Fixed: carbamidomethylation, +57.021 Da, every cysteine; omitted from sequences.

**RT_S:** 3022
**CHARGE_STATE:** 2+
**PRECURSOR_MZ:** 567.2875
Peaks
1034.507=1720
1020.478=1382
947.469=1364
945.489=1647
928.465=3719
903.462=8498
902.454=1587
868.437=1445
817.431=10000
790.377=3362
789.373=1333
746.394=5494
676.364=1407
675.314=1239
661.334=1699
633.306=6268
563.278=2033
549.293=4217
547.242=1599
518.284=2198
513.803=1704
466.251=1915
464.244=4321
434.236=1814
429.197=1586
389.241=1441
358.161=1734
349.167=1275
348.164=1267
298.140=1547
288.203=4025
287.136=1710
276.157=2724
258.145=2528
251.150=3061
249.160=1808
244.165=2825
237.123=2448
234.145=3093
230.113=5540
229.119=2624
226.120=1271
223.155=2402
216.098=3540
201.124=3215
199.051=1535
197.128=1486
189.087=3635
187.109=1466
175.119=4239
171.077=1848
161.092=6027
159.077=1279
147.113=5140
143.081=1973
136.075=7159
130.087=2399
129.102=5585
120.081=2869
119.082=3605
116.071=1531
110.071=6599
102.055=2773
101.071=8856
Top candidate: TSQAIDEIEK (confident)
Molecular formula: C47H80N12O20
Share of listed intensity explained: 42%
Bond coverage: 8 of 9
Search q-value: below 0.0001
Measured neutral mass: 1132.560 Da
Residues the ladder does not order: T1-S2
Matched peaks: y1 at 147.11, y2 at 276.16, y3 at 389.24, y4 at 518.28, y5 at 633.31, y6 at 746.39, y7 at 817.43, y8 at 945.49, b2 at 189.09, y1-H2O at 129.10, y1-NH3 at 130.09, y2-H2O at 258.15, y8-NH3 at 928.47, y8-H2O++ at 464.24, b2-H2O at 171.08, a2 at 161.09, int SQA at 287.14, int IDE at 358.16, int AIDE at 429.20, immonium Q at 101.07, immonium E at 102.06

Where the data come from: Proteolytic enzyme: trypsin. Precursors were fragmented using HCD.